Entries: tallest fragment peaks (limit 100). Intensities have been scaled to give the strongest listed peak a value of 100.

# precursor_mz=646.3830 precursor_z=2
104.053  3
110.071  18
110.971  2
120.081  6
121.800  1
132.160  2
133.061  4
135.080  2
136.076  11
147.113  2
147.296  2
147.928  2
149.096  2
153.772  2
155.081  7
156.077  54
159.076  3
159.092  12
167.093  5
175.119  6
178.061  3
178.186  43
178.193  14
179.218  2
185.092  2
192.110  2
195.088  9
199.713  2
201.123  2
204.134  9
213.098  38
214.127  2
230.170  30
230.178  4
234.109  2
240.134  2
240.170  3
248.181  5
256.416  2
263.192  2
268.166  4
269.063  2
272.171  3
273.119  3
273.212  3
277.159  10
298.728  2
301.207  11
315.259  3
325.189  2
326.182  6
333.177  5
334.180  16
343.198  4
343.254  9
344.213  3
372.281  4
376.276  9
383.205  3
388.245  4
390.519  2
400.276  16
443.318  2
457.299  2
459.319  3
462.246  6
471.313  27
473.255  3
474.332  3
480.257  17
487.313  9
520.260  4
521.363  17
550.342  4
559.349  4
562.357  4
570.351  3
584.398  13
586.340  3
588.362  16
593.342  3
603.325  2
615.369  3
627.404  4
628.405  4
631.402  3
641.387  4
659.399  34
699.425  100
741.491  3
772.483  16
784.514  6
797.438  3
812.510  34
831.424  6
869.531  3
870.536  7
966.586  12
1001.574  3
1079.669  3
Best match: [TMT6plex]-AVAIDLPGLGH
How sure: firm
Chemical formula: C56[13C]4H99N14[15N]O16
Monoisotopic mass: 1290.7499 Da
Intensity explained: 50%
Backbone bonds with an ion: 10 of 10
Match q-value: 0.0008
From protein: Putative protein-lysine deacylase ABHD14B (ABHD14B, Q96IU4)
Residues: 64-74
Organism: Homo sapiens
Cleavage: one end was not made by the enzyme
Order not shown by the fragments: none
Annotation: 110.071 [imm H], 155.081 [PG internal], 156.077 [y1], 195.088 [y2-H2O], 213.098 [y2], 230.170 [cleaved tag], 268.166 [LPG internal], 273.212 [a1], 301.207 [b1], 325.189 [PGLG internal], 326.182 [y3], 372.281 [a2], 383.205 [y4], 400.276 [b2], 443.318 [a3], 471.313 [b3], 480.257 [y5], 584.398 [b4], 593.342 [y6], 699.425 [b5], 784.514 [a6], 812.510 [b6], 966.586 [b8], 1079.669 [b9]

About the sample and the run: This sample is of Homo sapiens origin. The digestion used trypsin. The spectra come from Q Exactive, and fragmentation was by HCD.